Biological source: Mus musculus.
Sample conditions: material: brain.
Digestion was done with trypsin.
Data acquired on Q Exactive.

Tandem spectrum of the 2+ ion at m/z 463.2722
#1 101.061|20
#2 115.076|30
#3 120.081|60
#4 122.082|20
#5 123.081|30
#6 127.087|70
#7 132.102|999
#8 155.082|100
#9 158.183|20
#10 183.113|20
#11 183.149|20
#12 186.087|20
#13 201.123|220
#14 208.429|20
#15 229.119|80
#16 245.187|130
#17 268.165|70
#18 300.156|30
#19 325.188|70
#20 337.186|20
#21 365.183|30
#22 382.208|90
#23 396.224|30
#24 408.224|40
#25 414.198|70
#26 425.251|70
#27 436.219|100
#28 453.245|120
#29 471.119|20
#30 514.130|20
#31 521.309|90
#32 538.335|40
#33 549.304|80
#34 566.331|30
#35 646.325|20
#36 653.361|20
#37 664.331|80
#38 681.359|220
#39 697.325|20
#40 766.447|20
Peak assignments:
m/z 127.087: a2
m/z 132.102: y1
m/z 155.082: b2
m/z 186.087: int. NA
m/z 201.123: int. ID-CO
m/z 229.119: int. ID
m/z 245.187: y2
m/z 268.165: b3
m/z 300.156: int. AID
m/z 325.188: int. PLN
m/z 365.183: b4-NH3
m/z 382.208: b4
m/z 396.224: int. PLNA
m/z 414.198: int. NAID
m/z 425.251: a5
m/z 436.219: b5-NH3
m/z 453.245: b5
m/z 538.335: a6
m/z 549.304: b6-NH3
m/z 566.331: b6
m/z 653.361: a7
m/z 664.331: b7-NH3
m/z 681.359: b7
Match: GPLNAIDLL
Conf.: secure
Modified residues: none | Error: +2.0 ppm | Matched intensity: 85% | Protein match: Potassium voltage-gated channel subfamily B member 1 (Kcnb1, Q03717) | Precursor neutral mass: 924.530 Da | Order not shown by the fragments: G1-P2